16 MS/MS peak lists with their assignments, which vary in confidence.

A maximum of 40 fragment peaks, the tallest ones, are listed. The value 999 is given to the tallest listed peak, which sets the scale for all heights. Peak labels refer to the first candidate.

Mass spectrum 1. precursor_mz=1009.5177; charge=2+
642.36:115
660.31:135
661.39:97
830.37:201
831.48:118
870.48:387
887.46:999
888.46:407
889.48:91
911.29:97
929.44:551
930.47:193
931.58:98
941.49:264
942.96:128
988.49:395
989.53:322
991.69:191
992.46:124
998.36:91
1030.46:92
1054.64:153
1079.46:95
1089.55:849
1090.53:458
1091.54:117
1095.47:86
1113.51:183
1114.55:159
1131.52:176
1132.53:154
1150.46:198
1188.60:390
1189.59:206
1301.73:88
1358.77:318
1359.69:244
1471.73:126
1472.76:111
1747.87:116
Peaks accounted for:
m/z 661.39: y5
m/z 887.46: y7 +PE
m/z 988.49: y8 +T
m/z 1089.55: y9 +T
m/z 1188.60: y10 +V
m/z 1301.73: y11 +L
m/z 1358.77: y12 +G
m/z 1471.73: y13 +L
m/z 660.31: b7
m/z 830.37: b9 +GL
m/z 929.44: b10 +V
m/z 1030.46: b11 +T
m/z 1131.52: b12 +T
m/z 1113.51: b12-H2O
m/z 642.36: b7-H2O or y11-H2O(2+)
m/z 831.48: b9 M+1
m/z 888.46: y7 M+1
m/z 930.47: b10 M+1
m/z 1090.53: y9 M+1
m/z 1114.55: b12-H2O M+1
m/z 1132.53: b12 M+1
m/z 1189.59: y10 M+1
m/z 1359.69: y12 M+1
m/z 1472.76: y13 M+1
Candidates, best first:
  M(+15.99)GAAAELGLVTTPEEFIPR, good, 90%
Modified residues: oxidation on M1
Molecular formula: C89H144N22O29S
Theoretical neutral mass: 2017.0190 Da
Share of listed intensity explained: 73%
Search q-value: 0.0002

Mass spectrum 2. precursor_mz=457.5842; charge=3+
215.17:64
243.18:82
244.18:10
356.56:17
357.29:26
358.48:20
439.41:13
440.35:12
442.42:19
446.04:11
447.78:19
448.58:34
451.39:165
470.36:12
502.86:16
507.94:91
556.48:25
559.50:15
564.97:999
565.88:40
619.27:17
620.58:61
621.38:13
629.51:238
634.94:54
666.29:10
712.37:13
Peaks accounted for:
m/z 451.39: y8(2+)
m/z 507.94: y9(2+) +L
m/z 564.97: y10(2+) +N
m/z 629.51: y11(2+) +E
m/z 243.18: b2 +IE
m/z 357.29: b3 +N
m/z 620.58: y11-H2O(2+)
m/z 215.17: a2
Candidates, best first:
  IENLGEVLRGDR, firm, 99%
Modified residues: none
Molecular formula: C57H99N19O20
Theoretical neutral mass: 1369.7314 Da
Share of listed intensity explained: 82%
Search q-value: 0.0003
Organism: Magallana gigas

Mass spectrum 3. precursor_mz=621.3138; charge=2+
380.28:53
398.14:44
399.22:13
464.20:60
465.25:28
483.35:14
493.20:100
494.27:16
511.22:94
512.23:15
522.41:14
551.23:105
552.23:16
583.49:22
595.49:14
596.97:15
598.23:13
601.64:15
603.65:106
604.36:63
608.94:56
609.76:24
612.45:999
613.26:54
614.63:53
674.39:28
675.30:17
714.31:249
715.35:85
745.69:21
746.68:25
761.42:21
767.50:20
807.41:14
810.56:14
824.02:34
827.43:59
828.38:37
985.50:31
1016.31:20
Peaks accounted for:
m/z 464.20: y4
m/z 551.23: y5 +S
m/z 714.31: y6 +Y
m/z 827.43: y7 +I
m/z 985.50: y9 +GT
m/z 493.20: y9(2+)
m/z 398.14: b4-NH3
m/z 511.22: b5-NH3
m/z 674.39: b6-NH3
m/z 761.42: b7-NH3
m/z 612.45: prec-H2O(2+)
m/z 399.22: b4-NH3 M+1
m/z 512.23: b5-NH3 M+1
m/z 552.23: y5 M+1
m/z 715.35: y6 M+1
m/z 828.38: y7 M+1
Candidates, best first:
  QQGTIYSPGYK, firm, 99%
Modified residues: none
Molecular formula: C56H84N14O18
Theoretical neutral mass: 1240.6088 Da
Share of listed intensity explained: 73%
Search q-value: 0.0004

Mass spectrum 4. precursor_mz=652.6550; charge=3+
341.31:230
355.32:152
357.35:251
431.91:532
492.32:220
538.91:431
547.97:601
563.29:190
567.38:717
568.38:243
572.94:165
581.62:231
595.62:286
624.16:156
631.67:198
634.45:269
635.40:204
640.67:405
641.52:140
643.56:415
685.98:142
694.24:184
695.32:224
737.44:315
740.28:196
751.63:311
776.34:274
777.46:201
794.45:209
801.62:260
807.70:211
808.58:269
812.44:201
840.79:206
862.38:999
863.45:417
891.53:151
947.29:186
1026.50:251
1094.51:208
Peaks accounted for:
m/z 492.32: y3 +WMR
m/z 563.29: y4 +A
m/z 694.24: y5 +M
m/z 862.38: y7 +PA
m/z 431.91: y7(2+)
m/z 581.62: y10(2+) +GNE
m/z 801.62: y14(2+)
m/z 355.32: b3 +QLL
m/z 695.32: b6 +PEN
m/z 794.45: b7 +V
m/z 1094.51: b10 +GNE
m/z 547.97: b10(2+)
m/z 891.53: b16(2+)
m/z 572.94: y10-H2O(2+)
m/z 776.34: b7-H2O
m/z 538.91: b10-H2O(2+)
m/z 631.67: y11(2+) or b12(2+)
m/z 863.45: y7 M+1
Candidates, best first:
  QLLPENVGNEPAMAWMR, firm, 99%
Modified residues: none
Molecular formula: C85H134N24O25S2
Theoretical neutral mass: 1954.9393 Da
Share of listed intensity explained: 49%
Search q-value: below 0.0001

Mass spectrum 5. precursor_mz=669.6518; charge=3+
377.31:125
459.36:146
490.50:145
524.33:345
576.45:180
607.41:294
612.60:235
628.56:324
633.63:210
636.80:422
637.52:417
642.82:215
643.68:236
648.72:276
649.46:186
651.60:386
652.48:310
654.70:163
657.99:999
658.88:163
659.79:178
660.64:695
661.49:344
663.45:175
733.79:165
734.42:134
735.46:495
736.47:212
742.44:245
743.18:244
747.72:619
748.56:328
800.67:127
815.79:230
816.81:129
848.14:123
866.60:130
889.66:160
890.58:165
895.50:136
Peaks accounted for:
m/z 377.31: y3 +TTR
m/z 524.33: y4 +F
m/z 742.44: y6 +AM(+15.99)
m/z 636.80: y11(2+)
m/z 735.46: b6
m/z 490.50: b8(2+) +PF
m/z 576.45: b10(2+) +GD
m/z 633.63: b11(2+) +N
m/z 815.79: b14(2+) +AM(+15.99)F
m/z 866.60: b15(2+) +T
m/z 736.47: b6 M+1
Candidates, best first:
  IQNHELPFGDNAM(+15.99)FTTR, good, 90%
Modified residues: oxidation on M13
Molecular formula: C87H131N25O28S
Theoretical neutral mass: 2005.9316 Da
Share of listed intensity explained: 25%
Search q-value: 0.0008

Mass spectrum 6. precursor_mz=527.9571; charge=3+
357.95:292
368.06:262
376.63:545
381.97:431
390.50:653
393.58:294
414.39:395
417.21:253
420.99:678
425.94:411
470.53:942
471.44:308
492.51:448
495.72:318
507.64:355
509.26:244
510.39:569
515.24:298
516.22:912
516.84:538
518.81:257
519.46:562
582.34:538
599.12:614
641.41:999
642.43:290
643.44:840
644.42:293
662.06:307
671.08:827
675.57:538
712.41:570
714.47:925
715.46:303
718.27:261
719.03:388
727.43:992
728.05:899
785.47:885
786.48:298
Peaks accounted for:
m/z 643.44: y6
m/z 714.47: y7 +A
m/z 357.95: y7(2+)
m/z 785.47: y8 +A
m/z 393.58: y8(2+)
m/z 492.51: y10(2+) +PT
m/z 671.08: y13(2+) +ENN
m/z 727.43: y14(2+) +I
m/z 470.53: b9(2+)
m/z 718.27: b14(2+) or y14-H2O(2+)
m/z 644.42: y6 M+1
m/z 715.46: y7 M+1
m/z 786.48: y8 M+1
Candidates, best first:
  KIENNPTAAGDKPVK, firm, 99%
Modified residues: none
Molecular formula: C68H116N20O23
Theoretical neutral mass: 1580.8522 Da
Share of listed intensity explained: 37%
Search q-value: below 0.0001

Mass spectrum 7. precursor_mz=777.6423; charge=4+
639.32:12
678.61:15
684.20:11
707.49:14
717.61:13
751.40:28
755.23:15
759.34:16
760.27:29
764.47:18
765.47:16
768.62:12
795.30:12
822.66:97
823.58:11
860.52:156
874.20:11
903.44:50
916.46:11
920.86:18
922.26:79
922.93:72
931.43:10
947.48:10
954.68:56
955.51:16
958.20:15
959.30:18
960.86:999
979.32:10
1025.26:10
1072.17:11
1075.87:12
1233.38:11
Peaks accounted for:
m/z 822.66: y21(3+)
m/z 860.52: y22(3+) +I
m/z 922.26: y24(3+) +GE
m/z 960.86: y25(3+) +D
Candidates, best first:
  DIDGEITTLTSYLNTDYGKDKEYAILR, good, 90%
Modified residues: none
Molecular formula: C137H215N33O49
Theoretical neutral mass: 3106.5346 Da
Share of listed intensity explained: 70%
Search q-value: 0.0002

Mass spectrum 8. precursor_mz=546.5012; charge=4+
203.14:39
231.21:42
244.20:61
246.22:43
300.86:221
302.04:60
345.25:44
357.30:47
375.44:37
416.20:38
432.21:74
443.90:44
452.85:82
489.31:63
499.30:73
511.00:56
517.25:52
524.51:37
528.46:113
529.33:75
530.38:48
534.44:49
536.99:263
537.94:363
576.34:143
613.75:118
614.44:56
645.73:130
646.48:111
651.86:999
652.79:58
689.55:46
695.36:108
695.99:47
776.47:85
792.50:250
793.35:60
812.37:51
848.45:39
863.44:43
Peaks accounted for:
m/z 300.86: y5(2+)
m/z 613.75: y16(3+)
m/z 651.86: y17(3+) +N
m/z 695.36: y18(3+) +M
m/z 231.21: b2 +VM
m/z 345.25: b3 +N
m/z 432.21: b4 +S
m/z 792.50: b14(2+)
m/z 244.20: y2-H2O
m/z 357.30: y3-H2O
m/z 203.14: a2
m/z 645.73: y11(2+) or y17-H2O(3+)
Candidates, best first:
  VMNSEGEM(+15.99)TEKSEDPKIDK, good, 95%
Modified residues: oxidation on M8
Molecular formula: C88H147N23O37S2
Theoretical neutral mass: 2181.9770 Da
Share of listed intensity explained: 49%
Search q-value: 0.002

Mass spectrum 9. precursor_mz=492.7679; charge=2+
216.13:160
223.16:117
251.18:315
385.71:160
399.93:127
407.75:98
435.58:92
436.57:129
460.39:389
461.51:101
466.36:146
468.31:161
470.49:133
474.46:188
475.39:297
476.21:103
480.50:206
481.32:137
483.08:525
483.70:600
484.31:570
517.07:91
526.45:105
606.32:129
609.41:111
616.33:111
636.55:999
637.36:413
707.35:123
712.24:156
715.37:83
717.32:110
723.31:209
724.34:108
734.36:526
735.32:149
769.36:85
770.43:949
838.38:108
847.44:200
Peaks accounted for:
m/z 606.32: y5
m/z 734.36: y6 +Q
m/z 847.44: y7 +L
m/z 251.18: b2 +HL
m/z 707.35: b6
m/z 838.38: b7 +M
m/z 717.32: y6-NH3
m/z 223.16: a2
m/z 483.70: prec-H2O(2+)
m/z 735.32: y6 M+1
Candidates, best first:
  HLQTLNMK, firm, 99%
Modified residues: none
Molecular formula: C42H73N13O12S
Theoretical neutral mass: 983.5222 Da
Share of listed intensity explained: 25%
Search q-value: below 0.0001

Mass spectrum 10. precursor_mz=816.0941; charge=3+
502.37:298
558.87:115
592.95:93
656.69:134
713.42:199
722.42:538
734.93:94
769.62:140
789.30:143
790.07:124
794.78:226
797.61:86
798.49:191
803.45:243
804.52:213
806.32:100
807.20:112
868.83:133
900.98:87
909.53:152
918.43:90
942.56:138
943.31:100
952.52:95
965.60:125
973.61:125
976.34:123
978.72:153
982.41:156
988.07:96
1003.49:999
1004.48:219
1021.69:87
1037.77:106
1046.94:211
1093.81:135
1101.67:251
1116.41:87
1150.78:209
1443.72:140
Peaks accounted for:
m/z 1003.49: y8
m/z 502.37: y8(2+)
m/z 1116.41: y9 +L
m/z 558.87: y9(2+)
m/z 1443.72: b13
m/z 722.42: b13(2+)
m/z 900.98: b16(2+) +PFI
m/z 965.60: b17(2+) +E
m/z 1150.78: b20(2+) +WAI
m/z 592.95: b11-H2O(2+)
m/z 713.42: b13-H2O(2+)
m/z 1101.67: b10 or y19-H2O(2+)
m/z 1004.48: y8 M+1
Candidates, best first:
  LIINDC(+57.02)LDSGTQLPFIEWAIK, tentative, 60%

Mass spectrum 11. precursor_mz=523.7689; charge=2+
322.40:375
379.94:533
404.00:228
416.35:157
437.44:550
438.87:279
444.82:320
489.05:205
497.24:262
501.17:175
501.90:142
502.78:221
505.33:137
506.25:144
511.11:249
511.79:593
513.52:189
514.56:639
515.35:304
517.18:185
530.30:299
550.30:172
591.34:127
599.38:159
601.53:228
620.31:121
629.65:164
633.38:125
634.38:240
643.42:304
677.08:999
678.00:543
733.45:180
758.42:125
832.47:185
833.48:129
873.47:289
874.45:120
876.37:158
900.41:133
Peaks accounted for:
m/z 416.35: y3 +IRK
m/z 530.30: y4 +N
m/z 643.42: y5 +I
m/z 322.40: y5(2+)
m/z 758.42: y6 +D
m/z 379.94: y6(2+)
m/z 873.47: y7 +D
m/z 437.44: y7(2+)
m/z 404.00: b3 +(+42.01)-MDD
m/z 517.18: b4 +I
m/z 900.41: b7 +NIR
m/z 514.56: prec-H2O(2+)
m/z 874.45: y7 M+1
Candidates, best first:
  (+42.01)-MDDINIRK, tentative, 50%
  (+42.01)-MDDLNIRK, tentative, 50%

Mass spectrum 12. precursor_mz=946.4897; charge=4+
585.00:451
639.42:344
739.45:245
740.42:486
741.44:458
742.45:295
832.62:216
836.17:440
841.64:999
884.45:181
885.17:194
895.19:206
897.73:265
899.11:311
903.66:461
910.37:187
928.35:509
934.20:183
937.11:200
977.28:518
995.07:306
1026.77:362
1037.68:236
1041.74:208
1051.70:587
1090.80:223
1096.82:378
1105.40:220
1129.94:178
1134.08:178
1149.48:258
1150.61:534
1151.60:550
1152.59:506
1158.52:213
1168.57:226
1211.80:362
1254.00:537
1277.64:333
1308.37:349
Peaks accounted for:
m/z 1168.57: y10
m/z 585.00: y10(2+)
m/z 841.64: y15(2+)
m/z 1026.77: y19(2+)
m/z 1090.80: y21(2+) +GA
m/z 1134.08: y22(2+) +S
m/z 1254.00: y25(2+) +PAA
m/z 836.17: y25(3+)
m/z 1096.82: y33(3+)
m/z 1129.94: y34(3+) +V
m/z 1277.64: b13
m/z 639.42: b13(2+)
m/z 895.19: b20(2+)
m/z 995.07: b22(2+) +AE
m/z 1051.70: b23(2+) +L
m/z 1308.37: b28(2+)
Candidates, best first:
  TAHSVVRPASEAAPAASGAGAELPPGFDPQGILEDIRK, good, 90%
Modified residues: none
Molecular formula: C165H264N48O54
Theoretical neutral mass: 3781.9388 Da
Share of listed intensity explained: 44%
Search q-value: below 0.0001
Organism: Magallana gigas

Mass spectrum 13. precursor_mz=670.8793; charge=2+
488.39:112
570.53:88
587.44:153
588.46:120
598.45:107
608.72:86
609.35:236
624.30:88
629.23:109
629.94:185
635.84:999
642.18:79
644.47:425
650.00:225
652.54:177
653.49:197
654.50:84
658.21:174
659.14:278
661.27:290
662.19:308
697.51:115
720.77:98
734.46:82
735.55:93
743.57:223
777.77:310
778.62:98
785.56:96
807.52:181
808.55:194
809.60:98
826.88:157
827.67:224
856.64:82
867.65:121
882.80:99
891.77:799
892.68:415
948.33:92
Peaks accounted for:
m/z 488.39: y4
m/z 587.44: y5 +V
m/z 644.47: y6 +G
m/z 743.57: y7 +V
m/z 856.64: y8 +L
m/z 598.45: b5
m/z 697.51: b6 +V
m/z 662.19: prec-H2O(2+)
Candidates, best first:
  LENQLVGVEALR, good, 90%
Modified residues: none
Molecular formula: C58H101N17O19
Theoretical neutral mass: 1339.7460 Da
Share of listed intensity explained: 19%
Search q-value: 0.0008

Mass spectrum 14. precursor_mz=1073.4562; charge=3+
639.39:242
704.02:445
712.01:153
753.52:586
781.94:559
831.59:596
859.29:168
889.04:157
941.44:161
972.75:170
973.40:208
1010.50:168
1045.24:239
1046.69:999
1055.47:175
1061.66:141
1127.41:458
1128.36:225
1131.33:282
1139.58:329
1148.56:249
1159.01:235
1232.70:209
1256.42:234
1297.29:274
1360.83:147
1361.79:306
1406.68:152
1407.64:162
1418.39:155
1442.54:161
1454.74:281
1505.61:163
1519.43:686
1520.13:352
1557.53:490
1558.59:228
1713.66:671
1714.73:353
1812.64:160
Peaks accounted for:
m/z 941.44: y8
m/z 1127.41: y10 +GE
m/z 1256.42: y11 +E
m/z 1442.54: y13 +SV
m/z 1557.53: y14 +D
m/z 1713.66: y16 +GV
m/z 1812.64: y17 +V
m/z 1148.56: b10
m/z 639.39: b11(2+) +E
m/z 1406.68: b12 +E
m/z 704.02: b12(2+)
m/z 1505.61: b13 +V
m/z 753.52: b13(2+)
m/z 781.94: b14(2+) +G
m/z 831.59: b15(2+) +V
m/z 889.04: b16(2+) +D
m/z 1046.69: b19(2+) +SVE
m/z 1139.58: b21(2+) +GE
m/z 1232.70: b23(2+) +GE
m/z 1297.29: b24(2+) +E
m/z 1361.79: b25(2+) +E
m/z 1454.74: b27(2+) +GE
m/z 1519.43: b28(2+) +E
m/z 1159.01: b22-H2O(2+)
m/z 973.40: b18-NH3(2+) or b18-H2O(2+)
m/z 1128.36: y10 M+1
m/z 1407.64: b12 M+1
m/z 1558.59: y14 M+1
m/z 1714.73: y16 M+1
Candidates, best first:
  EDLAALEKDYEEVGVDSVEGEGEEEGEEY, good, 95%
Modified residues: none
Molecular formula: C135H200N30O61
Theoretical neutral mass: 3217.3470 Da
Share of listed intensity explained: 82%
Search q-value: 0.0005

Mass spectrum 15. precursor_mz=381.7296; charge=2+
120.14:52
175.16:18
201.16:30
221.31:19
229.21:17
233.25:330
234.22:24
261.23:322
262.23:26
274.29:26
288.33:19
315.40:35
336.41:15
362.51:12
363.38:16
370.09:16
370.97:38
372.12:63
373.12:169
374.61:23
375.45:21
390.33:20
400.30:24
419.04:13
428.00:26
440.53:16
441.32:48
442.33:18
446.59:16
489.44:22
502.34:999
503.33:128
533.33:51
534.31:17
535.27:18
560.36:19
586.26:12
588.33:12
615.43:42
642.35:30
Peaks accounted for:
m/z 502.34: y5
m/z 615.43: y6 +L
m/z 233.25: a2
m/z 261.23: y2 or b2
m/z 503.33: y5 M+1
Candidates, best first:
  FLVAANK, speculative, 30%

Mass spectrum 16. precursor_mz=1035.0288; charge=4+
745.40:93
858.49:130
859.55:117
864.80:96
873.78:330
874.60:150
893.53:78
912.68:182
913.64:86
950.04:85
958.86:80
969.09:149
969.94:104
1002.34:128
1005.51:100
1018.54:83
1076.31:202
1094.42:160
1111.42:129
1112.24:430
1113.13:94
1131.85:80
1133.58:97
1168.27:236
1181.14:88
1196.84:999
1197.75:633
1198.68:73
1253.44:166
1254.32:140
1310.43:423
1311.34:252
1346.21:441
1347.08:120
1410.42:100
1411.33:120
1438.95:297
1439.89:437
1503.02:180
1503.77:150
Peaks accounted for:
m/z 912.68: y17(2+)
m/z 969.09: y18(2+) +L
m/z 1076.31: y20(2+) +TL
m/z 1111.42: y21(2+) +A
m/z 1168.27: y22(2+) +I
m/z 1196.84: y23(2+) +G
m/z 1253.44: y24(2+) +L
m/z 1310.43: y25(2+) +N
m/z 1410.42: y27(2+) +EA
m/z 1438.95: y28(2+) +G
m/z 1503.02: y30(2+) +GA
m/z 1002.34: y30(3+)
m/z 1131.85: y33(3+) +LFQ
m/z 745.40: b6
m/z 858.49: b7 +L
m/z 1005.51: b8 +F
m/z 1133.58: b9 +Q
m/z 1018.54: y10-NH3
m/z 873.78: b16(2+) or y25(3+)
Candidates, best first:
  LRDNVFLFQGAGEANLGIATLLSLAMQEEGATKEEADSK, good, 90%
Modified residues: none
Molecular formula: C179H290N48O62S
Theoretical neutral mass: 4136.0736 Da
Share of listed intensity explained: 51%
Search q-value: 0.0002

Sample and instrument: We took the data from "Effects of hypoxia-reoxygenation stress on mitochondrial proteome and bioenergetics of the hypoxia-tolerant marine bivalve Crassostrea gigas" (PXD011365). This one is from Magallana gigas. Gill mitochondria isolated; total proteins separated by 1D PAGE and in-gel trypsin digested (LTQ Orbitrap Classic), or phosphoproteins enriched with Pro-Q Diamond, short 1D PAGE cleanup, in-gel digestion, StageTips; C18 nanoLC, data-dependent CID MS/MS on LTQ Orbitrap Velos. The sample was digested using trypsin. Expect fragment mass errors of up to 0.5 m/z.